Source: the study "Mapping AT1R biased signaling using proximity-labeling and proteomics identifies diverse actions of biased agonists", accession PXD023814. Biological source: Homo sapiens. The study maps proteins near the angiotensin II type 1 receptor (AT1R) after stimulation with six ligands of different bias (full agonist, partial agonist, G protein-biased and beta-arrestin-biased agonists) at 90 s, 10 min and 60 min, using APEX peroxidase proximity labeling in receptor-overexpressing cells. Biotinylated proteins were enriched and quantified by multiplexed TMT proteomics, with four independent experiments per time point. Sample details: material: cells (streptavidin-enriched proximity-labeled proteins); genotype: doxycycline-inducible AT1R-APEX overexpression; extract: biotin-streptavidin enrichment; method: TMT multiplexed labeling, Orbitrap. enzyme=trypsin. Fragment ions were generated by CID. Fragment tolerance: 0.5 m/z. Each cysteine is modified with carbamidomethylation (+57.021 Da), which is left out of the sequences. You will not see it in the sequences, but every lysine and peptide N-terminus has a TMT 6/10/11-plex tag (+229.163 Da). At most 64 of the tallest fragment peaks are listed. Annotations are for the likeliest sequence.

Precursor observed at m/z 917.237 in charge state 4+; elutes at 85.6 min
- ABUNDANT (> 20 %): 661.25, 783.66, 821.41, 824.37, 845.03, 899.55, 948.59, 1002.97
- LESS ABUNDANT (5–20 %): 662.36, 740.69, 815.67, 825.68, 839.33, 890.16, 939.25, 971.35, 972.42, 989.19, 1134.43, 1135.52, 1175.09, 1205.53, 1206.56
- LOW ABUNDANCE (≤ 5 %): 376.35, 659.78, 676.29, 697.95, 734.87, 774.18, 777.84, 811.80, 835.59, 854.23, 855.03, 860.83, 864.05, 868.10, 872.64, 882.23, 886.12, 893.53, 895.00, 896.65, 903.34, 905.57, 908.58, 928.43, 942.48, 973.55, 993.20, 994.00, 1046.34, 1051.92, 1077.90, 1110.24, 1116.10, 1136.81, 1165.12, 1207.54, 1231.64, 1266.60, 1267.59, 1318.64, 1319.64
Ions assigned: 661.25 is y5, 824.37 is y6, 971.35 is y7, 1134.43 is y8, 1205.53 is y9, 1318.64 is y10, 939.25 is b13(2+), 989.19 is b14(2+), 1110.24 is b16(2+), 783.66 is b17(3+), 821.41 is b18(3+), 740.69 is b16(3+) or b9(2+), 845.03 is b19(3+) or y13(2+), 662.36 is y5 13C, 972.42 is y7 13C, 1206.56 is y9 13C, 1319.64 is y10 13C
Assignment: EGIHAQQKEPMIGVNQELAYFYPELFR
Confidence in the match: confident
Modifications: only the fixed ones
Formula: C163[13C]8H259N39[15N]2O46S
Explained intensity: 54%
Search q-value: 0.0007
Source protein: Alpha-S1-casein (CSN1S1, P02662)
Organism: Bos taurus
Neutral mass: 3664.919 Da
Stretches of unproven order: E1-G13, N15-Q16, P23-R27